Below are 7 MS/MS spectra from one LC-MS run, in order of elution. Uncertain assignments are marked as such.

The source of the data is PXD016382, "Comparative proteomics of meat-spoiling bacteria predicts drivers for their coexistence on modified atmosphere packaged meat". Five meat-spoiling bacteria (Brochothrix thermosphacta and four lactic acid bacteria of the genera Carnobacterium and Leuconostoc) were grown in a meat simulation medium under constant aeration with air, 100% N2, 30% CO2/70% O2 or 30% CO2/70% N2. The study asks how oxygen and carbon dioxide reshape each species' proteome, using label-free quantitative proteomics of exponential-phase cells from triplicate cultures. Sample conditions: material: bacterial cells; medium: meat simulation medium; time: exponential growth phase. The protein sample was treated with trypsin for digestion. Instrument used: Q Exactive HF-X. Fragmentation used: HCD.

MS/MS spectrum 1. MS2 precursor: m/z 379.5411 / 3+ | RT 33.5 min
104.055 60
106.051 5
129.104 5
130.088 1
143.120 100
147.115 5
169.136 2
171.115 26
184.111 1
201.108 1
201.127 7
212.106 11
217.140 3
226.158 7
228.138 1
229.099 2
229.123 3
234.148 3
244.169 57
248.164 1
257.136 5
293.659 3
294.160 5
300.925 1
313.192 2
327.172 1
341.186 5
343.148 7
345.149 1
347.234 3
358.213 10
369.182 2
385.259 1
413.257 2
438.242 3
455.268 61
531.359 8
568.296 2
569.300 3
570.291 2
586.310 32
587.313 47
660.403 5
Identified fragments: no ion series assigned
First choice: no confident match

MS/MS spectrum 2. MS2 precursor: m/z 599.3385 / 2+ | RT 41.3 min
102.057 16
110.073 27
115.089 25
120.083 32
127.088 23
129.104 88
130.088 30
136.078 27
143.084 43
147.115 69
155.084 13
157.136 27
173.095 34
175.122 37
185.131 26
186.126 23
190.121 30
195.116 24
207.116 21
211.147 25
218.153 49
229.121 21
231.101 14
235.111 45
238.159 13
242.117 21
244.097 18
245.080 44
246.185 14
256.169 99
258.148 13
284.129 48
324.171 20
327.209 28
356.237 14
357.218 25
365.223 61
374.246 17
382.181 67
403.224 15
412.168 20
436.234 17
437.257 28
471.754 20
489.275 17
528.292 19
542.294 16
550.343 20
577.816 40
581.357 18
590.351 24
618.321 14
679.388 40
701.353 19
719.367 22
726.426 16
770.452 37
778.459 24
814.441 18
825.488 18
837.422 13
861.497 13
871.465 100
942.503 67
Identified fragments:
147.115 → y1
246.185 → y2
374.246 → y3
489.275 → y4
618.321 → y5
701.353 → y6
814.441 → y7
871.465 → y8
436.234 → y8++
942.503 → y9
471.754 → y9++
528.292 → y10++
143.084 → b2
256.169 → b3
327.209 → b4
129.104 → y1-H2O
130.088 → y1-NH3
356.237 → y3-H2O
357.218 → y3-NH3
238.159 → b3-H2O
115.089 → a2
102.057 → imm. E
First choice: AALAGLT(-18.01)EDQVK, 80%

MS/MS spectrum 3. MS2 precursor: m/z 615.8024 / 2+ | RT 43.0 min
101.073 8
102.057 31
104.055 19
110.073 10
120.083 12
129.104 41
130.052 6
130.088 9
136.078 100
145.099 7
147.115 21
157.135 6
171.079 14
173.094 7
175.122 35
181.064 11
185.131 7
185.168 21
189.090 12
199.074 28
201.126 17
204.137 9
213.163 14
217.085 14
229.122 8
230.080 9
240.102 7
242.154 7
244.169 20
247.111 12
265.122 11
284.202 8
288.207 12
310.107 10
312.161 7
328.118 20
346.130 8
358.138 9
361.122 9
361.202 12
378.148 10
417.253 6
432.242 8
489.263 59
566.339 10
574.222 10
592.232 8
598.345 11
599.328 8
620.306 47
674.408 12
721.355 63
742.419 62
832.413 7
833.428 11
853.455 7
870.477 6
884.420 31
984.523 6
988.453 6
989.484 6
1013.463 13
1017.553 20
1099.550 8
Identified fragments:
175.122 → y1
288.207 → y2
417.253 → y3
742.419 → y6
870.477 → y7
984.523 → y8
1099.550 → y9
361.122 → b3
853.455 → y7-NH3
101.073 → imm. Q
102.057 → imm. E
104.055 → imm. M
First choice: MN(+0.98)NQPLDELR, 98%
Modified residues: deamidation on N2
Backbone bonds with an ion: 7 of 9
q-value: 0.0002
Source protein: 3-deoxy-D-arabino-heptulosonate 7-phosphate synthase chorismate mutase-isozyme 3 (aroX, A0A1D2KA86)

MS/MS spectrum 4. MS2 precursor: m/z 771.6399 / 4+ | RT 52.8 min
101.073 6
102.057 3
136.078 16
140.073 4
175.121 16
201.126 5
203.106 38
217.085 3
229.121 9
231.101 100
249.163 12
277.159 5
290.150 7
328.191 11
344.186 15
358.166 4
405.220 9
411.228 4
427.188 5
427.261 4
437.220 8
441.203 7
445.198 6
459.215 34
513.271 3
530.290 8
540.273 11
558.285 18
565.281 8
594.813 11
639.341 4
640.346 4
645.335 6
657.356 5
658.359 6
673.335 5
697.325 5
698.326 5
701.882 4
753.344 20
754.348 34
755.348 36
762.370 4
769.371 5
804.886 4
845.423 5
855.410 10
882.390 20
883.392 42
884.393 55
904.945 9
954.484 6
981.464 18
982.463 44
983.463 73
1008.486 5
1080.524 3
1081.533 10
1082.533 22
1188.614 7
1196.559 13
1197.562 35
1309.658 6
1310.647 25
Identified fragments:
1188.614 → y10
594.813 → y10++
645.335 → y11++
701.882 → y12++
427.261 → b4
845.423 → b8
1008.486 → b9
102.057 → imm. E
136.078 → imm. Y
First choice: ILEAM(+15.99)GVDYIDESEVLTPADEEHHLLK at M+1, 80%

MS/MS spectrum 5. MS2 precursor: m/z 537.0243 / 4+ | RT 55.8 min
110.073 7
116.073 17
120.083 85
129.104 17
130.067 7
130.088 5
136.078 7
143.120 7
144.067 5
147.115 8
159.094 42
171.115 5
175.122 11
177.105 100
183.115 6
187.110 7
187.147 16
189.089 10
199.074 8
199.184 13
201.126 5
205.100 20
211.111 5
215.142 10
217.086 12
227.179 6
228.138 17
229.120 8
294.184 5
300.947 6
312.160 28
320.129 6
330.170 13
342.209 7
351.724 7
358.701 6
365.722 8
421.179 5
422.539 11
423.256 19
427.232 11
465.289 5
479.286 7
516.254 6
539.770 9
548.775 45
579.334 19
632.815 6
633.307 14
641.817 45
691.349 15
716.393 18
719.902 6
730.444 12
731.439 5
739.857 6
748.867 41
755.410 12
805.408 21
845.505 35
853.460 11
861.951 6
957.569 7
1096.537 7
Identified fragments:
175.122 → y1
579.334 → y5
716.393 → y6
358.701 → y6++
853.460 → y7
427.232 → y7++
1096.537 → y10
548.775 → y10++
641.817 → y11++
691.349 → y12++
748.867 → y13++
805.408 → y14++
861.951 → y15++
205.100 → b2
320.129 → b3
421.179 → b4
633.307 → b17+++
539.770 → y10-H2O++
632.815 → y11-H2O++
739.857 → y13-H2O++
516.254 → b5-H2O
177.105 → a2
187.147 → internal TL-CO
189.089 → internal DT-CO
199.074 → internal DT-H2O
199.184 → internal LI-CO
201.126 → internal ID-CO
215.142 → internal TL
217.086 → internal DT
227.179 → internal LI
229.120 → internal ID
312.160 → internal DTL-H2O
330.170 → internal DTL
342.209 → internal LID
110.073 → imm. H
120.083 → imm. F
136.078 → imm. Y
159.094 → imm. W
First choice: GFDTLIDVWGADHHGYIAR at M+2, 99%
Modified residues: none
Backbone bonds with an ion: 13 of 18
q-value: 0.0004
Source protein: Arginine--tRNA ligase (argS, A0A2X0RJB0)

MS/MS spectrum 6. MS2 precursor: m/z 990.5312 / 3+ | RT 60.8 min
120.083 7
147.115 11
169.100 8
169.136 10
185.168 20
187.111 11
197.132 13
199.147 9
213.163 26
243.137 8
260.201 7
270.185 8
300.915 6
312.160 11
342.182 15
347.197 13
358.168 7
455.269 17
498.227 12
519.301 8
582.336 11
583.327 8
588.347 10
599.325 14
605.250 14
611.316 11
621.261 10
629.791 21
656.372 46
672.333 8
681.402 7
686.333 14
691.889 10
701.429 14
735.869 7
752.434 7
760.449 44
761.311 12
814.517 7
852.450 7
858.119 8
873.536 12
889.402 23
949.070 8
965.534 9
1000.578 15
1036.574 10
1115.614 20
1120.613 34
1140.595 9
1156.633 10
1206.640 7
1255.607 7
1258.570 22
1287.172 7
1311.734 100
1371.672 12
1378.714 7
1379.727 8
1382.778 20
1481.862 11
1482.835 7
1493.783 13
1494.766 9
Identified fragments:
147.115 → y1
347.197 → y3
588.347 → y5
701.429 → y6
814.517 → y7
1000.578 → y9
1115.614 → y10
1311.734 → y12
656.372 → y12++
1382.778 → y13
691.889 → y13++
605.250 → b6
889.402 → b9
599.325 → y11-NH3++
270.185 → internal GIV
312.160 → internal PVD
498.227 → internal PVDGE
611.316 → internal PVDGEI
First choice: MMGEGVGVQP(+15.99)TNGIVVAPVDGEIIQIAEK at M+2, 80%; or MM(+15.99)GEGVGVQPTNGIVVAPVDGEIIQIAEK at M+2, 10%
Too few site-determining ions to place the modification firmly.
Source protein: PTS glucose transporter subunit IIA (ypqE, A0A1D2KY84)

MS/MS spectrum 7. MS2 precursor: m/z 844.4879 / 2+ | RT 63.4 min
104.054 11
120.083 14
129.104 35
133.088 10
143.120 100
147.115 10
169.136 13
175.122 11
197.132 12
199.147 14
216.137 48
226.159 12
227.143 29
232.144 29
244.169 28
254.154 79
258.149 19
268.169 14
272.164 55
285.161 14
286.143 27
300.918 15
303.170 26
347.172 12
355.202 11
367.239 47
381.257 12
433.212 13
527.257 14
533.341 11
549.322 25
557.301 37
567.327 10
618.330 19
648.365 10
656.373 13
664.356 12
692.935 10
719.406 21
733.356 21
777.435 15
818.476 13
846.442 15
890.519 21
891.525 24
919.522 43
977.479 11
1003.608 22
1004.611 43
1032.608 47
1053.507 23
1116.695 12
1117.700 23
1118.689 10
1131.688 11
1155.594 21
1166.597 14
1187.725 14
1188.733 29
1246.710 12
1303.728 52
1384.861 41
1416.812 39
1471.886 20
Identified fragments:
147.115 → y1
533.341 → y5
648.365 → y6
719.406 → y7
818.476 → y8
919.522 → y9
1032.608 → y10
1131.688 → y11
1246.710 → y12
1303.728 → y13
1416.812 → y14
272.164 → b2
557.301 → b5
656.373 → b6
129.104 → y1-H2O
254.154 → b2-H2O
367.239 → b3-H2O
143.120 → a1
244.169 → a2
286.143 → internal IGD
First choice: (+57.02)-LTIGDVITVADLTTAK, 70%